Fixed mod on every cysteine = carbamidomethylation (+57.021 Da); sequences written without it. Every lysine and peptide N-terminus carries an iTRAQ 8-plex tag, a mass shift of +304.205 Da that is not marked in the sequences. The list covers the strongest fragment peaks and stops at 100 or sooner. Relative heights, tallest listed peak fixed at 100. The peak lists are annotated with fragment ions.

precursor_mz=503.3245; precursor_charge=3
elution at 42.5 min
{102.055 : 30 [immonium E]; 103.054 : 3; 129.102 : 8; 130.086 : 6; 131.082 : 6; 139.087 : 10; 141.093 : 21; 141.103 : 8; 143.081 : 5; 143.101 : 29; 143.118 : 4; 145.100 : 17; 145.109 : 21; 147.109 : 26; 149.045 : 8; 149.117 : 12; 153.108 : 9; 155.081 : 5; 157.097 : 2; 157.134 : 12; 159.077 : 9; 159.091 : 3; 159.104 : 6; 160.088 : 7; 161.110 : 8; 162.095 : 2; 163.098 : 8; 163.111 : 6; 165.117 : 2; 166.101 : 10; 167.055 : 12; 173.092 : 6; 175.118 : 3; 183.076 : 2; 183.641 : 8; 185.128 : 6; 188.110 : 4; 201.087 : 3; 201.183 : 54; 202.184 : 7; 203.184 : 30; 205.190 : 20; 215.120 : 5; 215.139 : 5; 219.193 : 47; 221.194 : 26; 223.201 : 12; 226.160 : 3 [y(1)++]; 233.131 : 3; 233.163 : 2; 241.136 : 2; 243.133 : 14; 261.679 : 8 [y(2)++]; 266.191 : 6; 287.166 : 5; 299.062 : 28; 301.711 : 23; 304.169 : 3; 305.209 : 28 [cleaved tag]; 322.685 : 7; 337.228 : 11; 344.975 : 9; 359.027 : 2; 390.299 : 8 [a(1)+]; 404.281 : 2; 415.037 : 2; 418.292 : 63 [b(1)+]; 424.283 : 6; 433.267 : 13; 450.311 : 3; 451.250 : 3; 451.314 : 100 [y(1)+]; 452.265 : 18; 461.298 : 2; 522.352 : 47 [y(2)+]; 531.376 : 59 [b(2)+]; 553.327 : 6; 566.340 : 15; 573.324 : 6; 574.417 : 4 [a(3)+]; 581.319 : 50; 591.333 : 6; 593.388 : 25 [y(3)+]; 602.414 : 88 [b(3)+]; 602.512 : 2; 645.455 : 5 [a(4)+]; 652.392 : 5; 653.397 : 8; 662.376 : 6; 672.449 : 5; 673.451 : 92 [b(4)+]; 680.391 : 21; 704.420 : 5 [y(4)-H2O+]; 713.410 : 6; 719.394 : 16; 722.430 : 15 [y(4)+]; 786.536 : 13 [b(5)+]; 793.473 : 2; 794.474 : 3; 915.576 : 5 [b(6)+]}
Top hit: LLAAIEAAK [99%]
Modifications: only the fixed ones; Matched intensity: 41%; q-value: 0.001; From protein: Two-component response regulator (MAE_19750, B0JXH0); Location: 110-118

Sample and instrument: Sample origin: Microcystis aeruginosa. Conditions of this sample: strain: FACHB-905; material: cells; medium: BG-11 with varied phosphorus; time: 7 days; mixed conditions: phosphorus 5.4 mg/L (2 replicates), 0.054 mg/L (3 replicates), 0 mg/L (3 replicates); fraction: SCX fraction 7. enzyme=trypsin. The mass spectrometer used was Q Exactive HF, with HCD as the fragmentation method.